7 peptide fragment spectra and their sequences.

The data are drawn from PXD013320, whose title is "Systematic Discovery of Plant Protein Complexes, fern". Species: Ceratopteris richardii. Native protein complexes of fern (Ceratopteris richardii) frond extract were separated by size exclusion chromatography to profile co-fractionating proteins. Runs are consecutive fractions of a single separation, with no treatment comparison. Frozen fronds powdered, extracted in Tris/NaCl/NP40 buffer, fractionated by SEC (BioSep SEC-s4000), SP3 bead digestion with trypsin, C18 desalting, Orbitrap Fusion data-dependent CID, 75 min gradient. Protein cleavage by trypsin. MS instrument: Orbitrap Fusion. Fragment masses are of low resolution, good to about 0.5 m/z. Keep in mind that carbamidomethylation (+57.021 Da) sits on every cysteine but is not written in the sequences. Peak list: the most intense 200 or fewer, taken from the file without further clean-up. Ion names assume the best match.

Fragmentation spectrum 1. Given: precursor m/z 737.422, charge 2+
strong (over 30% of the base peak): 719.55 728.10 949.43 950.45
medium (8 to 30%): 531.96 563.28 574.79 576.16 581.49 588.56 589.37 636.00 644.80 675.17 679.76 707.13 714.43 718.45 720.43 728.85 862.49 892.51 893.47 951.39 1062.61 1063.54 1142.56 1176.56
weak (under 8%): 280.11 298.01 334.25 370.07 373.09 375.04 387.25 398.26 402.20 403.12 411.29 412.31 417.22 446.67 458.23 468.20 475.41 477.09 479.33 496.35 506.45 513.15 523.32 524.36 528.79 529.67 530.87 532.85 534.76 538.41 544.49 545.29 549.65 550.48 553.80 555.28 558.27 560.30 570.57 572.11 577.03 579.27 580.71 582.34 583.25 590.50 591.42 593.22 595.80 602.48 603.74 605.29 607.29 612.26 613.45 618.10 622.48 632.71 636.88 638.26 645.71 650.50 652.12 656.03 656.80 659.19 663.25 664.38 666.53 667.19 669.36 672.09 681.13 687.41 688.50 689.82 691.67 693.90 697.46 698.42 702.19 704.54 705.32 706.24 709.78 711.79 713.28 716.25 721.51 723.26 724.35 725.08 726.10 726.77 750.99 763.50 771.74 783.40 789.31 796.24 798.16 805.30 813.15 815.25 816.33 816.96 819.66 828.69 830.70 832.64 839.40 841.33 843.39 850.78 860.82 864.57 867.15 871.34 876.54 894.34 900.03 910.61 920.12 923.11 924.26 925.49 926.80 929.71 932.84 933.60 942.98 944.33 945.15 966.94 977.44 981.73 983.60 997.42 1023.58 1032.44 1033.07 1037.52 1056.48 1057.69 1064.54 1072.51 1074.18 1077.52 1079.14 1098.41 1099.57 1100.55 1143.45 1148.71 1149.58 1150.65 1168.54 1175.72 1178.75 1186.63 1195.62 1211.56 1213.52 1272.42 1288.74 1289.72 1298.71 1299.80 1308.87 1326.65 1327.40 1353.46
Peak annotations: 949.43 -> y9; 728.10 -> parent-H2O^2+; 644.80 -> y12^2+; 1062.61 -> y10; 892.51 -> y8; 588.56 -> y11^2+; 893.47 -> y8 iso1; 531.96 -> y10^2+; 1063.54 -> y10 iso1; 581.49 -> b6; 563.28 -> b6-H2O; 1175.72 -> y11; 411.29 -> b4; 524.36 -> b5; 506.45 -> b5-H2O; 1288.74 -> y12; 1298.71 -> b13; 582.34 -> b6 iso1; 402.20 -> y3; 1299.80 -> b13 iso1; 1289.72 -> y12 iso1; 412.31 -> b4 iso1
Match: SPLLLGPHNAANIR isolated at M+1 (secure)
Modifications: none; Theoretical neutral mass: 1471.8259 Da; Explained intensity: 26%; Observed mass: 1472.829 Da (M+1 peak)

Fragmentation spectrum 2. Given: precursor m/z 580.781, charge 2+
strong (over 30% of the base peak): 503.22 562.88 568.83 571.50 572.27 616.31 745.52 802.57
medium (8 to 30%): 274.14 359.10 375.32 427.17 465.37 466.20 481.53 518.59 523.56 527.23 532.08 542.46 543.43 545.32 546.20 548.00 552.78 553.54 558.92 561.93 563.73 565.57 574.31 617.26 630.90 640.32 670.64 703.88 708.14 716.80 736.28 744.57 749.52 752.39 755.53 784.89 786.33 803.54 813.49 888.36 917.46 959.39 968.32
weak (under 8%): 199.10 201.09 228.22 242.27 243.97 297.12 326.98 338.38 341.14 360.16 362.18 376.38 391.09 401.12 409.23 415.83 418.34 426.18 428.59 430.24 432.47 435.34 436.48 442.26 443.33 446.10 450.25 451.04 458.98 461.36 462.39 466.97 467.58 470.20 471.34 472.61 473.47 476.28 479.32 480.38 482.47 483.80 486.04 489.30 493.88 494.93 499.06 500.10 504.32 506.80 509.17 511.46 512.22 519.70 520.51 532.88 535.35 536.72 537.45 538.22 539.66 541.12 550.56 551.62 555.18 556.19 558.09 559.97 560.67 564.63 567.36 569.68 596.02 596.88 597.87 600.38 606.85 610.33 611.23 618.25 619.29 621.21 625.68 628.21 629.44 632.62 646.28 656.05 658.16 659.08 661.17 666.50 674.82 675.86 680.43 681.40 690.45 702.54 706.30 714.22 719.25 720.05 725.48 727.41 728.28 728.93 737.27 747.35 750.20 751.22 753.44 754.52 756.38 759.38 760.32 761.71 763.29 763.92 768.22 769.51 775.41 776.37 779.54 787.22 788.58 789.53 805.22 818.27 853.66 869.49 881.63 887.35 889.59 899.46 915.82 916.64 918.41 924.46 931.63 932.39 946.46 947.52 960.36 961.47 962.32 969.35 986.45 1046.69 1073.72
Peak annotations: 571.50 -> parent-H2O^2+; 802.57 -> y7; 503.22 -> y4; 745.52 -> y6; 616.31 -> y5; 375.32 -> y3; 527.23 -> b6-H2O; 917.46 -> y8; 786.33 -> b8; 545.32 -> b6; 617.26 -> y5 iso1; 359.10 -> b4; 803.54 -> y7 iso1; 640.32 -> b7-H2O; 274.14 -> y2; 968.32 -> b10-H2O; 523.56 -> y10^2+; 504.32 -> y4 iso1; 918.41 -> y8 iso1; 986.45 -> b10; 376.38 -> y3 iso1; 787.22 -> b8 iso1; 341.14 -> b4-H2O; 360.16 -> b4 iso1; 887.35 -> b9
Match: N[+0.9840]GADGELQTVR (secure)
Modifications: deamidation on N1; Theoretical neutral mass: 1159.5469 Da; Explained intensity: 29%; Observed mass: 1159.547 Da

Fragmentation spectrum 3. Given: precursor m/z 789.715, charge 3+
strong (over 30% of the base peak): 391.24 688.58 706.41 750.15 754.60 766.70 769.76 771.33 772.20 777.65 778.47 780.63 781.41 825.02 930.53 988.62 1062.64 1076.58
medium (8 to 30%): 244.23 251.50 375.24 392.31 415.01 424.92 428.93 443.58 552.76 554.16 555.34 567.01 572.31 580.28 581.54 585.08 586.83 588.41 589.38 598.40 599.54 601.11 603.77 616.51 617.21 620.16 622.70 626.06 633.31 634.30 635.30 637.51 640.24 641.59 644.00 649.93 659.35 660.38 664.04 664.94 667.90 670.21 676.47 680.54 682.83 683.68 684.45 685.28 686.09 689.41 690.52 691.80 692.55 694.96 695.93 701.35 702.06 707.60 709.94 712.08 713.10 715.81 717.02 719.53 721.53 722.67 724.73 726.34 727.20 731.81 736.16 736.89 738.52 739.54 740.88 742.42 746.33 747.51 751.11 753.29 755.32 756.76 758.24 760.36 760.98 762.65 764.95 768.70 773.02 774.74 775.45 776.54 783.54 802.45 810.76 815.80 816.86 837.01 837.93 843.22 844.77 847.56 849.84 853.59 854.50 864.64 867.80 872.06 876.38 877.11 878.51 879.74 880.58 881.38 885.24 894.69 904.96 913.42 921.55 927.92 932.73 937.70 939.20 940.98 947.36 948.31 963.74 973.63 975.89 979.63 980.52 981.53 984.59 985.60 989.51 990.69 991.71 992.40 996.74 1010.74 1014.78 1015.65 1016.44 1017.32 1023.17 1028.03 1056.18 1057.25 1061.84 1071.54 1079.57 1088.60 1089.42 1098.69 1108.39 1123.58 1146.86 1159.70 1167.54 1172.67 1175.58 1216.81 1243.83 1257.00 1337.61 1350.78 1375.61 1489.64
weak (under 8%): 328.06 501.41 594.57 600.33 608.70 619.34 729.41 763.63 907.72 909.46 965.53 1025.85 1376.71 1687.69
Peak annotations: 688.58 -> b14^2+; 777.65 -> y7; 988.62 -> b20^2+; 391.24 -> y3; 1062.64 -> y10; 878.51 -> y8; 991.71 -> y9; 939.20 -> b19^2+; 676.47 -> y6; 392.31 -> y3 iso1; 244.23 -> y2; 1175.58 -> b12; 589.38 -> y5; 588.41 -> b12^2+; 1375.61 -> b14
Match: GSAPESEEGETTEALTTSVVFPK isolated at M+1 (probable)
Modifications: none; Theoretical neutral mass: 2365.1173 Da; Explained intensity: 12%; Observed mass: 2366.123 Da (M+1 peak)

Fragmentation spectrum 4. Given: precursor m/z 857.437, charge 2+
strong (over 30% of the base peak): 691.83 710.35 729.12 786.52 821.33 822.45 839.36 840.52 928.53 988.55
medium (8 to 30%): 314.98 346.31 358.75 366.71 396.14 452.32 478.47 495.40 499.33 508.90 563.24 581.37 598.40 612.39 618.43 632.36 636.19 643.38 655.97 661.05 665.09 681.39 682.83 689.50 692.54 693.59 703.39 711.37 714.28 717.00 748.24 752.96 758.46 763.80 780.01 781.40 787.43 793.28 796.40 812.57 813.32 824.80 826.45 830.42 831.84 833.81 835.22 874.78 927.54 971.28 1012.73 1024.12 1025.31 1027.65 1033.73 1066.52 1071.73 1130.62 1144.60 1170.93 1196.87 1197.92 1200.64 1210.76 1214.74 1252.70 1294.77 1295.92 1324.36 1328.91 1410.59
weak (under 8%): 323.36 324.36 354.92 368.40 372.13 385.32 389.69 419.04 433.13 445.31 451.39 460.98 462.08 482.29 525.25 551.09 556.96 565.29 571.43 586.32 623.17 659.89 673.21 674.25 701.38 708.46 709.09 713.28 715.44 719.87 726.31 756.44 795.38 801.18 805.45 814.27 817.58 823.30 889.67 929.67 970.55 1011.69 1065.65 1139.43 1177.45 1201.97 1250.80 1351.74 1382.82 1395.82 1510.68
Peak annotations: 786.52 -> y8; 839.36 -> b7-H2O; 928.53 -> b8; 729.12 -> y14^2+; 689.50 -> y7; 787.43 -> y8 iso1; 1252.70 -> b12; 1071.73 -> y11; 1328.91 -> y13; 1200.64 -> y12; 643.38 -> b5; 665.09 -> y13^2+; 618.43 -> y6; 970.55 -> y10; 1351.74 -> b13; 445.31 -> y4-NH3; 929.67 -> b8 iso1; 726.31 -> b6-H2O
Match: EQQQETIAPAGVVTDK (secure)
Modifications: none; Theoretical neutral mass: 1712.8581 Da; Explained intensity: 24%; Observed mass: 1712.859 Da

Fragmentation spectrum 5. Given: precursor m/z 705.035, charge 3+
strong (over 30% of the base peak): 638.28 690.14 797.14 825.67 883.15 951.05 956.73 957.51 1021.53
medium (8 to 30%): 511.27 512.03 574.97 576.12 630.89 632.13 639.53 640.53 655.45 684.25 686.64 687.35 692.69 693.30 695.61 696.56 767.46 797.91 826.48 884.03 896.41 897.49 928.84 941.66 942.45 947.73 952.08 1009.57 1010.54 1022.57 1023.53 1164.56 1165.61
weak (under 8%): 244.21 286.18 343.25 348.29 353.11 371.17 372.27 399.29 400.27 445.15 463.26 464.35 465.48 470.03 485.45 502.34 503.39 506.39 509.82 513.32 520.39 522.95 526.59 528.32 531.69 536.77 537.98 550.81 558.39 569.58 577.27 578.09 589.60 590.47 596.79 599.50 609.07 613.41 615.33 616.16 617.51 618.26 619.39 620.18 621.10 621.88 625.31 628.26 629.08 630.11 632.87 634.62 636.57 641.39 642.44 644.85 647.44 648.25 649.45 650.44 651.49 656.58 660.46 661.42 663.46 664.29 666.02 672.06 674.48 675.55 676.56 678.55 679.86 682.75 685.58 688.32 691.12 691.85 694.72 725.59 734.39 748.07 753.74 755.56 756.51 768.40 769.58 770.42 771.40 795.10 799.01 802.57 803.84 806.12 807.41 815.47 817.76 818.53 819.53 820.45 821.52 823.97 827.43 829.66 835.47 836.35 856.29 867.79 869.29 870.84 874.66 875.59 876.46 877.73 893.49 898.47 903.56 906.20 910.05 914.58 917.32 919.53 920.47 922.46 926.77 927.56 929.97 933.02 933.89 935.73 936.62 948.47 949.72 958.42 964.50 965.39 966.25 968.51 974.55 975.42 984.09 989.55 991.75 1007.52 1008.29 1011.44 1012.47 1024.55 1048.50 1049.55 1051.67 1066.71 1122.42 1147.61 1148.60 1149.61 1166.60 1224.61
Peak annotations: 638.28 -> y18^3+; 956.73 -> y18^2+; 883.15 -> y17^2+; 825.67 -> y16^2+; 797.14 -> y15^2+; 640.53 -> b12-H2O^2+; 574.97 -> y11^2+; 639.53 -> y12^2+; 947.73 -> y18-H2O^2+; 463.26 -> b4; 615.33 -> y6; 964.50 -> b9; 835.47 -> b8; 348.29 -> b3; 815.47 -> y8; 965.39 -> b9 iso1; 914.58 -> y9; 464.35 -> b4 iso1; 1051.67 -> y10; 616.16 -> y6 iso1
Match: SLFDGPAFEPHVTVLGVGNR isolated at M+1 (secure)
Modifications: none; Theoretical neutral mass: 2111.0800 Da; Explained intensity: 30%; Observed mass: 2112.083 Da (M+1 peak)

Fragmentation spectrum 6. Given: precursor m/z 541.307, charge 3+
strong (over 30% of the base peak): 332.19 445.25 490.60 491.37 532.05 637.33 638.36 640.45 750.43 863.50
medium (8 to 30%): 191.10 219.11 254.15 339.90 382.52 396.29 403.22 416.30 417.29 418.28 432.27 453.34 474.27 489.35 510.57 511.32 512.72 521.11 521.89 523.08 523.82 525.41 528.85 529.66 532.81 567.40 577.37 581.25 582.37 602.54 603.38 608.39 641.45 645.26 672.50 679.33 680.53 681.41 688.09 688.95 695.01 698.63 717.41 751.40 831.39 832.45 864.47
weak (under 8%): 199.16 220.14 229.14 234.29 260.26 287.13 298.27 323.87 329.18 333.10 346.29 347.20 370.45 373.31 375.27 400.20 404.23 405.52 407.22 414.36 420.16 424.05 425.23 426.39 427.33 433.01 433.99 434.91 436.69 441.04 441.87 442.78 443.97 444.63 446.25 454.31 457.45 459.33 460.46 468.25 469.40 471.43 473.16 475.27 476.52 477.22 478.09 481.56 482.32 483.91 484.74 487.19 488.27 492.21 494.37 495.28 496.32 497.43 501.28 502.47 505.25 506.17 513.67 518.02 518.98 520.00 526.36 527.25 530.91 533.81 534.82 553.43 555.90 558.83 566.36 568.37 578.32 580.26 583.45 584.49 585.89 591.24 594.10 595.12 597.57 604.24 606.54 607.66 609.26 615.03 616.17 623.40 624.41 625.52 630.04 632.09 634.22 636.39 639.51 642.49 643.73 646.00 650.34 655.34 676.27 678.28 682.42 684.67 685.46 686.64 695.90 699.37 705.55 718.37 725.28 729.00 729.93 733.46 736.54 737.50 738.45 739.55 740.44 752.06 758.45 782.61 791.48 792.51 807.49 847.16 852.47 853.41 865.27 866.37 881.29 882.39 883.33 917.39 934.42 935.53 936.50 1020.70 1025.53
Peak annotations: 831.39 -> y8; 521.11 -> y10^2+; 581.25 -> b5; 489.35 -> y5; 416.30 -> y8^2+; 717.41 -> y7; 453.34 -> b8^2+; 602.54 -> y6 or b11^2+; 567.40 -> b10^2+; 396.29 -> b7^2+; 339.90 -> b6^2+; 695.01 -> b13^2+; 832.45 -> y8 iso1; 582.37 -> b5 iso1; 254.15 -> b2; 791.48 -> b7; 678.28 -> b6; 792.51 -> b7 iso1; 718.37 -> y7 iso1
Match: RPTPEPLNDLAALSK (probable)
Modifications: none; Theoretical neutral mass: 1620.8835 Da; Explained intensity: 14%; Observed mass: 1620.899 Da

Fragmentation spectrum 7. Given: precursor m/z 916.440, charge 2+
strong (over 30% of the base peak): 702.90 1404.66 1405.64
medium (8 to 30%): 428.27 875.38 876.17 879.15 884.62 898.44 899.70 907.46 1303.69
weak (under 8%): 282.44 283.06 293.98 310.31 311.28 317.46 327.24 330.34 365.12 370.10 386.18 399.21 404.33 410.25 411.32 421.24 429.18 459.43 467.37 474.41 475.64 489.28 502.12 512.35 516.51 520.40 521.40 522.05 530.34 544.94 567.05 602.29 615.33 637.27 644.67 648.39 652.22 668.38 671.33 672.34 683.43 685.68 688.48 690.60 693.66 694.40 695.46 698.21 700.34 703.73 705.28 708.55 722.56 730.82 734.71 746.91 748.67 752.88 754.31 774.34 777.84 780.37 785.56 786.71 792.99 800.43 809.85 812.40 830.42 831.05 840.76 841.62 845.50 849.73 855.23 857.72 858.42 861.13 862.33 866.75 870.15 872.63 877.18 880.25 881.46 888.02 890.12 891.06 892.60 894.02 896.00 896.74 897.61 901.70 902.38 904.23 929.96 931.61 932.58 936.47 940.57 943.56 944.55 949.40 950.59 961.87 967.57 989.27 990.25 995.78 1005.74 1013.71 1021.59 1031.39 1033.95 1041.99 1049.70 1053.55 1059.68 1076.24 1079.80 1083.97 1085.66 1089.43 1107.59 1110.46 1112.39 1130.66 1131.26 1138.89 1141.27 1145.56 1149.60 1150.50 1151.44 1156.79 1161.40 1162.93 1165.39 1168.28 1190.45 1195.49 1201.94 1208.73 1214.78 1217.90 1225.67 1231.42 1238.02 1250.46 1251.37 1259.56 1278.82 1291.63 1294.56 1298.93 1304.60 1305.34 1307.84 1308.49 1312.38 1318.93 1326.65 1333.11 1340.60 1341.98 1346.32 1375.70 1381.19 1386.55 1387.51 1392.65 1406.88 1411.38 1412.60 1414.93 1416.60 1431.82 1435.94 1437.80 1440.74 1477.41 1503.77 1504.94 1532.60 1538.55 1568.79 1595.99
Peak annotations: 1404.66 -> y12; 702.90 -> y12^2+; 1405.64 -> y12 iso1; 907.46 -> parent-H2O^2+; 428.27 -> b4; 1503.77 -> y13; 410.25 -> b4-H2O; 1294.56 -> b12-H2O; 429.18 -> b4 iso1; 520.40 -> y4; 421.24 -> y3; 1504.94 -> y13 iso1
Match: QSLVPGTAM[+15.9949]TFYVCNK (secure)
Modifications: oxidation on M9; Theoretical neutral mass: 1830.8644 Da; Explained intensity: 35%; Observed mass: 1830.865 Da